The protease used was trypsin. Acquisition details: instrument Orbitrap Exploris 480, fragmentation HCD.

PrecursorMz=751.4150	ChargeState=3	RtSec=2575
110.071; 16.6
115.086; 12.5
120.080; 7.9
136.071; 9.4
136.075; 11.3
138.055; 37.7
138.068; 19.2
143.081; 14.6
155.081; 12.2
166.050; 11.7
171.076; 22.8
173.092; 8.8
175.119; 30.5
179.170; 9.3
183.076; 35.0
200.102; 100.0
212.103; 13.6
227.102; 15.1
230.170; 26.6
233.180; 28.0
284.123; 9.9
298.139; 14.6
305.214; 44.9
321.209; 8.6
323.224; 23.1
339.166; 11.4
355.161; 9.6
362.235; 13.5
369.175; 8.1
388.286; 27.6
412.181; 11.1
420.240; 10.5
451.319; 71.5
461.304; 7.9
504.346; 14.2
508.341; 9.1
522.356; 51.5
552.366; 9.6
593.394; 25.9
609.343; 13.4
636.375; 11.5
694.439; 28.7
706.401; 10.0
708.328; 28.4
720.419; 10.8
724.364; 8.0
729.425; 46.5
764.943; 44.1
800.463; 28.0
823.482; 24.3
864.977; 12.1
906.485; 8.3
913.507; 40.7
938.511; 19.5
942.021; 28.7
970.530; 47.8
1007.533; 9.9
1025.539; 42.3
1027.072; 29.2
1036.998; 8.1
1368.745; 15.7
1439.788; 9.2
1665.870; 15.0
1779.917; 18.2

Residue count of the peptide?
Its length is 17 residues.

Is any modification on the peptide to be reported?
Yes. To report: a TMTpro tag on K10 and a TMTpro tag on K17.

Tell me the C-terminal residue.
K, that is, lysine.

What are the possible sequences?
AQLGGPEAAK[TMTpro]SDETAAK[TMTpro]
Assignment confidence: confident, 99%
Other candidates: n/a

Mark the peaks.
115.086: int AA-CO
143.081: int AA
155.081: int GP
173.092: int TA
183.076: b2-NH3
200.102: b2
212.103: int GGP
227.102: int PE
284.123: int GPE
298.139: int PEA
305.214: cleaved tag
355.161: int GPEA
369.175: int PEAA
451.319: y1
504.346: y2-H2O
522.356: y2
593.394: y3
694.439: y4
706.401: int AK[TMTpro]SD
720.419: y8-H2O^2+
724.364: b8
729.425: y8^2+
764.943: y9^2+
800.463: y10^2+
823.482: y5
864.977: y11^2+
913.507: y12^2+
938.511: y6
942.021: y13^2+
970.530: y14^2+
1007.533: y7-H2O
1025.539: y7
1027.072: y15^2+

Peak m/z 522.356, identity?
Ion y2 is the peak at m/z 522.356: the last 2 residues (AK), charge 1+.

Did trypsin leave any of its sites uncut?
Number missed: 1, directly after K10.

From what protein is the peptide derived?
Heat shock protein beta-1 (HSPB1, P04792), residues 189 to 205.